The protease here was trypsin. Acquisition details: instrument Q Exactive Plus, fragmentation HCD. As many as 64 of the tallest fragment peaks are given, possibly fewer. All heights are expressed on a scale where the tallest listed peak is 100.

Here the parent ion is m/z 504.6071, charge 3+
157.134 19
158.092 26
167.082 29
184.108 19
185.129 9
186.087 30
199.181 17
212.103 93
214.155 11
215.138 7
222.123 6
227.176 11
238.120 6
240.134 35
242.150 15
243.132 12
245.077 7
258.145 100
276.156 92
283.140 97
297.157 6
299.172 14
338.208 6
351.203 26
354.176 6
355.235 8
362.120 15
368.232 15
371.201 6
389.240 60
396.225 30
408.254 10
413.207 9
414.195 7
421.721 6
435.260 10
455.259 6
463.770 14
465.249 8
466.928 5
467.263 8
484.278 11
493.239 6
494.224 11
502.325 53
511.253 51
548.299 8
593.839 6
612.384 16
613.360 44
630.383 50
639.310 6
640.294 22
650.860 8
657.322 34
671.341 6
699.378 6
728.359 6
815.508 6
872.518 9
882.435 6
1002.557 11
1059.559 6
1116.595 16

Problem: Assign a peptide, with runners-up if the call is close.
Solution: PNALDEK(+114.04)QLIEK
Confidence: confident

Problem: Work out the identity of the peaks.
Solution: AL-CO internal = 157.134; NA-CO internal = 158.092; a2 = 184.108; AL internal = 185.129; NA internal = 186.087; LI-CO internal = 199.181; b2 = 212.103; QL-CO internal = 214.155; IE-CO internal = 215.138; LI internal = 227.176; QL internal = 242.150; IE internal = 243.132; DE internal = 245.077; y2-H2O = 258.145; y2 = 276.156; b3 = 283.140; NAL internal = 299.172; QLI internal = 355.235; a4 = 368.232; K(+114.04)Q internal = 371.201; y3 = 389.240; b4 = 396.225; QLIE internal = 484.278; b5-H2O = 493.239; b5-NH3 = 494.224; y4 = 502.325; b5 = 511.253; y5-NH3 = 613.360; y5 = 630.383; b6 = 640.294; y10 2+ = 650.860; y6 = 872.518; b7 = 882.435; y8 = 1116.595

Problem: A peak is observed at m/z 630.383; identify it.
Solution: The signal at m/z 630.383 corresponds to y5, namely the last 5 residues (QLIEK), charge 1+.